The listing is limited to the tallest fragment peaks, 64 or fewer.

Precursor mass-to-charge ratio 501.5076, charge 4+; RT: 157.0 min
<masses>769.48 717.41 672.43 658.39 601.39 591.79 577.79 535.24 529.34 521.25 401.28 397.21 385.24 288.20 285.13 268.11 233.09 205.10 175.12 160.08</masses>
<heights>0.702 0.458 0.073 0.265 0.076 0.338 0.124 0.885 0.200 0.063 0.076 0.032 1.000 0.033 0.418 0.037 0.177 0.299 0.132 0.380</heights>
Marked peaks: 535.24 (b(9)²⁺); 591.79 (b(10)²⁺); 658.39 (y(5)); 529.34 (y(4)); 175.12 (y(1)); 401.28 (y(3)); 288.20 (y(2))
Ranking: {"AQERHEFGNLYEQLLR": 0.90}
PTMs: none
Error: -0.4 ppm
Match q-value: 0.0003
Protein's organism: Pseudomonas putida
Measured neutral mass: 2002.001 Da
Stretches of unproven order: A1-N9

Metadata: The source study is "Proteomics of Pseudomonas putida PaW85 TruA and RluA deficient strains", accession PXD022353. Organism(s): Pseudomonas putida KT2440. Conditions of this sample: strain: PaW85 (KT2440 isogenic); material: whole cells; genotype: rluA deletion; medium: M9 glucose + casamino acids; time: mid-log phase. The digest was prepared with trypsin. Which instrument? LTQ Orbitrap XL.